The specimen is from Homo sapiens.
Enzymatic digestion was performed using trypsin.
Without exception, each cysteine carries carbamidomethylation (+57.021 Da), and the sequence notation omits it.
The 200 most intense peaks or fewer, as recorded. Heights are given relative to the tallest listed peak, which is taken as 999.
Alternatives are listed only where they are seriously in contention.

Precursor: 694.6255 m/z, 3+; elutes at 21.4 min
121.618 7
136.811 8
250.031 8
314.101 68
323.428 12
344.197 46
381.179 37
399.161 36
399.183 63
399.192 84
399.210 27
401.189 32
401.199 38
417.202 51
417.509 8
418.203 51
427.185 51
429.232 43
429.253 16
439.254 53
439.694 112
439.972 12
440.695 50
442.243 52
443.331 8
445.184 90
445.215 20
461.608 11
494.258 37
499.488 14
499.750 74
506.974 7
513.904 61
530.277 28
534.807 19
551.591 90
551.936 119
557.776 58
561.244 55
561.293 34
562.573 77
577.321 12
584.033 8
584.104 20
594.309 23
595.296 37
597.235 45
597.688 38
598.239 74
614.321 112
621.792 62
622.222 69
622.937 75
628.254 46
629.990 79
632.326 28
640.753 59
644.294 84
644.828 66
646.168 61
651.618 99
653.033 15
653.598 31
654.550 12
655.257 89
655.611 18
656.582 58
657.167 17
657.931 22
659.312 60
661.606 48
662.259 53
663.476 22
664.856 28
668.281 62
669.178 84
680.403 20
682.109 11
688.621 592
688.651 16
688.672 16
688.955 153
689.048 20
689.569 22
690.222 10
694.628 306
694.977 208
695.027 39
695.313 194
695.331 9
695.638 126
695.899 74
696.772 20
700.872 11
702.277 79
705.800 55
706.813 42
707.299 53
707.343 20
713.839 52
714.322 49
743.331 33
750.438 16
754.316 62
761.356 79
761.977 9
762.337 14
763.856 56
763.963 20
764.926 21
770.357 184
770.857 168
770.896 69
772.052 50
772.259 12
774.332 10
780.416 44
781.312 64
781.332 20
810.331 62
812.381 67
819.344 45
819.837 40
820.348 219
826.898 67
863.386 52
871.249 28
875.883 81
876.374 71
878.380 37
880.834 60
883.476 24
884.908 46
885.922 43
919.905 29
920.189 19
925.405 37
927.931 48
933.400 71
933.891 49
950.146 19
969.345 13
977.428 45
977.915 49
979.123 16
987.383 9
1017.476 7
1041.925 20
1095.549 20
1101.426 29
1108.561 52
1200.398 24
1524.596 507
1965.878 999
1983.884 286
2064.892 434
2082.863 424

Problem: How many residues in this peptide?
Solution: Number of residues: 17.

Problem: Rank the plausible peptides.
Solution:
  ESDILS(+79.97)DEDDDHRQTVK	99%

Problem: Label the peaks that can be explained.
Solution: y7 at 883.476, y7 2+ at 442.243, y8 2+ at 499.750, y10 2+ at 621.792, y12 at 1524.596, y13 2+ at 819.344, y14 2+ at 875.883, y15 2+ at 933.400, b4 at 445.184, b8 at 969.345, y6-H2O at 750.438, y13-H3PO4 2+ at 770.357, y13-H2O 2+ at 810.331, y14-H3PO4 2+ at 826.898, y16-H3PO4 2+ at 927.931, b3-H2O at 314.101, b4-H2O at 427.185, b10-H3PO4 at 1101.426, precursor-H2O 3+ at 688.621, precursor 3+ at 694.628, internal SDIL at 429.232, precursor-H2O 3+ isotope at 688.955, y13-H3PO4 2+ isotope at 770.857

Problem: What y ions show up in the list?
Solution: y7, y8, y10, y12, y13, y14 and y15.